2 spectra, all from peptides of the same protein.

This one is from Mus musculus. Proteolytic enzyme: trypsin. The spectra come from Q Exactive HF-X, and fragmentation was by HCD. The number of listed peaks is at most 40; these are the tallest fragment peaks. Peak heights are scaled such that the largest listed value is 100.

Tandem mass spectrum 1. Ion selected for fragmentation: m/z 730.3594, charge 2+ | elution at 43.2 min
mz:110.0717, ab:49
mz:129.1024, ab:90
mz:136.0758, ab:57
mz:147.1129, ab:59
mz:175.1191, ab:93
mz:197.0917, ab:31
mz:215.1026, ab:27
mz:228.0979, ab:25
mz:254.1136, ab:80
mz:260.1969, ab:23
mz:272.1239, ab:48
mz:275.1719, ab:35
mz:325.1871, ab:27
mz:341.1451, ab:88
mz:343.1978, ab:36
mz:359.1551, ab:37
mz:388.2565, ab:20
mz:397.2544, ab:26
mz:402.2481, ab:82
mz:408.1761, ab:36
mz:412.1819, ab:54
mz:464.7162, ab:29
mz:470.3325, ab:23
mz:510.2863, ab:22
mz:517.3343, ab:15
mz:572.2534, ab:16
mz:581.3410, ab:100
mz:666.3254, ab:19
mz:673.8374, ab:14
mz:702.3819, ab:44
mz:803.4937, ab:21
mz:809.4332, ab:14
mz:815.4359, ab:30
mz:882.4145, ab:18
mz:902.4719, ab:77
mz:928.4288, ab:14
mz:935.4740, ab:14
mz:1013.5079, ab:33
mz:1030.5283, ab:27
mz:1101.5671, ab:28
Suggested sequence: (+42.01)-ATGSAQSSFPSHLK, near certain, 99%
Peak identities: y(1) = 147.1129, y(2) = 260.1969, y(3) = 397.2544, y(5) = 581.3410, y(7) = 815.4359, y(8) = 902.4719, y(9) = 1030.5283, y(10) = 1101.5671, y(13)++ = 673.8374, b(2) = 215.1026, b(3) = 272.1239, b(4) = 359.1551, y(1)-H2O = 129.1024, y(9)-NH3 = 1013.5079, b(2)-H2O = 197.0917, b(3)-H2O = 254.1136, b(4)-H2O = 341.1451, b(5)-H2O = 412.1819, immonium H = 110.0717

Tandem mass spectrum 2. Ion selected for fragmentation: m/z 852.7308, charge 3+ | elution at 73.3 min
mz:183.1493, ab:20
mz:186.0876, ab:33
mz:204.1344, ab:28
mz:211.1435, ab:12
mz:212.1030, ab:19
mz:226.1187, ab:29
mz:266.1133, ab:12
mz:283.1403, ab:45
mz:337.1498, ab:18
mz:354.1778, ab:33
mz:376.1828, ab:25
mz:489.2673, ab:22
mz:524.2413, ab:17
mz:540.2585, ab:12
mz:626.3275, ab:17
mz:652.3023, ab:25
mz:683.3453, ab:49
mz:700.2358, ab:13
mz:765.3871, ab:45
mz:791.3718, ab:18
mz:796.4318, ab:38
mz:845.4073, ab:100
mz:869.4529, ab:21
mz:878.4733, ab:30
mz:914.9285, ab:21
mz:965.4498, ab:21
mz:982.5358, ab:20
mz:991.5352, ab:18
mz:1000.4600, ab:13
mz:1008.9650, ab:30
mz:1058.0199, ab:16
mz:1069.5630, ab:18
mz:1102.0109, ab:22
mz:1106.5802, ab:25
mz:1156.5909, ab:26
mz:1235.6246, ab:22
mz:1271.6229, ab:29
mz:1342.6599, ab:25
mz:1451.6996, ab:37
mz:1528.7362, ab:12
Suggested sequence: ANPAWSTGAGDWADSSSVLGHLGDGK, near certain, 99%
Peak identities: y(2) = 204.1344, y(4) = 376.1828, y(5) = 489.2673, y(6) = 626.3275, y(7) = 683.3453, y(8) = 796.4318, y(10) = 982.5358, y(11) = 1069.5630, y(12) = 1156.5909, y(13) = 1271.6229, y(14) = 1342.6599, y(15) = 1528.7362, y(19)++ = 914.9285, y(20)++ = 965.4498, y(21)++ = 1008.9650, y(22)++ = 1102.0109, b(2) = 186.0876, b(3) = 283.1403, b(4) = 354.1778, b(5) = 540.2585, y(9)-NH3 = 878.4733, y(21)-NH3++ = 1000.4600, b(3)-NH3 = 266.1133, b(4)-NH3 = 337.1498, internal-NP = 212.1030

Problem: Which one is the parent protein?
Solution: Trinucleotide repeat-containing gene 6C protein (Tnrc6c, Q3UHC0).